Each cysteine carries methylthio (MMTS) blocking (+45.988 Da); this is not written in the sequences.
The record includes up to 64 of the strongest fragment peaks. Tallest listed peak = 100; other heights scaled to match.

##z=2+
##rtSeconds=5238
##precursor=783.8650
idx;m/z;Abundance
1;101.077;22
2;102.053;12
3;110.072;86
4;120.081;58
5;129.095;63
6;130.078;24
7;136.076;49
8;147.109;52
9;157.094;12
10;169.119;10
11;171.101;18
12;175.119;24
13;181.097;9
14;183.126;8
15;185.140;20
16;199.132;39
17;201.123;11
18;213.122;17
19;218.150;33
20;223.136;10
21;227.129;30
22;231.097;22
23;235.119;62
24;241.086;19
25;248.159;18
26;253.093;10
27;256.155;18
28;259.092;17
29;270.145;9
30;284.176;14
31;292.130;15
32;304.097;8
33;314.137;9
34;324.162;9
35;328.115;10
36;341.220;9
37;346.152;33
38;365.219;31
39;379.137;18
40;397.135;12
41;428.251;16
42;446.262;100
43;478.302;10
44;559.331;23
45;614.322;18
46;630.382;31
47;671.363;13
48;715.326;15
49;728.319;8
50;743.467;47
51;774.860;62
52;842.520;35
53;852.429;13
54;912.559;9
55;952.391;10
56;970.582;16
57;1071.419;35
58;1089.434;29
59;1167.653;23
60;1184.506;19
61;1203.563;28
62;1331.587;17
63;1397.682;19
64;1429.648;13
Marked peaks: 218.15 y2 +AK; 365.22 y3 +F; 478.30 y4 +I; 852.43 y8; 1203.56 y11 +SYT; 1429.65 y13 +PE; 235.12 b2 +HP; 1089.43 b10; 201.12 y2-17; 346.15 b3-18; 1071.42 b10-18; 1184.51 b11-18; 1331.59 b12-18; 774.86 precursor-18(2+); 304.10 internal-GMD; 314.14 internal-PES; 110.07 Imm-H; 120.08 Imm-F; 136.08 Imm-Y
Candidate sequences:
- HPESYTAGMDIFAK 99%
Mods: none; Monoisotopic mass: 1565.7184 Da; Mass error: -1.9 ppm; Intensity explained: 39%; Cleavages seen: 7 of 13; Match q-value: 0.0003; Source protein: Chloride intracellular channel 4 (CLIC4, A0A8V0Z0D3); Measured neutral mass: 1565.715 Da

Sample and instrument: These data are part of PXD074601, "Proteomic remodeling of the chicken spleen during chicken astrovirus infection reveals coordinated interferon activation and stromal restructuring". This sample is of Gallus gallus origin. The sample: strain: specific-pathogen-free White Leghorn; material: spleen; time: 4 days post-infection. Protease used: trypsin. Acquired on Q Exactive.